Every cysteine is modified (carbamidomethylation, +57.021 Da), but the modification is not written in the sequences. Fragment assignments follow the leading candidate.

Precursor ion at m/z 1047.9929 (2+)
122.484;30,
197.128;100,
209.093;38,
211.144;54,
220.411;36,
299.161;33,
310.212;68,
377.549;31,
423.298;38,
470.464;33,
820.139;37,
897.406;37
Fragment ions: 897.406 (y8), 211.144 (b2 +IP), 310.212 (b3 +V), 423.298 (b4 +I)
Rank 1: IPVIAGTGNNCTQSSVDM[Oxidation]SK
Conf.: 60%
Other candidates: none found

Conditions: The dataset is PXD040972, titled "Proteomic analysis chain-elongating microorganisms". Cell pellets lysed by bead beating in TEAB/NaDOC/B-PER, TCA precipitation, reduction, alkylation, trypsin digestion, HLB SPE; nanoLC C18 (EASY-nLC 1200) with Q Exactive Plus Orbitrap, DDA top 10, label-free quantification. Recorded for this sample: organism: Clostridium kluyveri-dominated enrichment culture; material: cell pellet; medium: mineral medium. Peptides were produced with trypsin as the protease. Acquired with HCD fragmentation.